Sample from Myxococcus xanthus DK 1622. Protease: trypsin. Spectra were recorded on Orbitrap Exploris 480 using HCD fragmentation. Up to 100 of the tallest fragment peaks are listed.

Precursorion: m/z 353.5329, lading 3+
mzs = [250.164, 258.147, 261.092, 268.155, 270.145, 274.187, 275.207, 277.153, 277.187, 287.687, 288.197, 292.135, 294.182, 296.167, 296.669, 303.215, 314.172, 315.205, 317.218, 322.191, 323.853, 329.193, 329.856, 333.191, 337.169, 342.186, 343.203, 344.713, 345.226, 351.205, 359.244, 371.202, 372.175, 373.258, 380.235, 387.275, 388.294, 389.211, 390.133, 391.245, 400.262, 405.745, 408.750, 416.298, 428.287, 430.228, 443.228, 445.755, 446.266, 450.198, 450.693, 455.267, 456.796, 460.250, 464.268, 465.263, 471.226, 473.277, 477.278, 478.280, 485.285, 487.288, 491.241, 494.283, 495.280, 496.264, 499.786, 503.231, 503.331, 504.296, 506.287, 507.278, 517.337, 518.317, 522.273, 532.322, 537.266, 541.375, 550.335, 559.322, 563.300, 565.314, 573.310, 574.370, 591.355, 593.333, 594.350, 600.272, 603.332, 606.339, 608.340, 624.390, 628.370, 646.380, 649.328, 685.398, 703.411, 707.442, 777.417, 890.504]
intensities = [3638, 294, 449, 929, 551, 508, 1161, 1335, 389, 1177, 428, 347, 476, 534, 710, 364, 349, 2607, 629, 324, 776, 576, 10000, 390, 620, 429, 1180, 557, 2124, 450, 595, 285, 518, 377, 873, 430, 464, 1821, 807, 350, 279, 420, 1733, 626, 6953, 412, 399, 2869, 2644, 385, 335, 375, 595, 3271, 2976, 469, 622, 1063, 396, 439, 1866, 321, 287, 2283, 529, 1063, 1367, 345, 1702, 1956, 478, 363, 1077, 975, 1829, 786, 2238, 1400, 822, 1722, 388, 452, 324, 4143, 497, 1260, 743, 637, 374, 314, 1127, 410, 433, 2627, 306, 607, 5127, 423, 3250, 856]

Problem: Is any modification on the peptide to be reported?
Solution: No, there is none to report.

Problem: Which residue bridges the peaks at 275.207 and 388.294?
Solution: A difference of 113.087 is observed; it matches leucine or isoleucine (L/I), residue mass 113.084.

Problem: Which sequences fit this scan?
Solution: APLMEELKK
Confidence in the match: 90%

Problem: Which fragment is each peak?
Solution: 275.207 -> y2 | 388.294 -> y3 | 517.337 -> y4 | 646.380 -> y5 | 777.417 -> y6 | 389.211 -> y6++ | 890.504 -> y7 | 445.755 -> y7++ | 494.283 -> y8++ | 329.856 -> y8+++ | 250.164 -> y4-H2O++ | 628.370 -> y5-H2O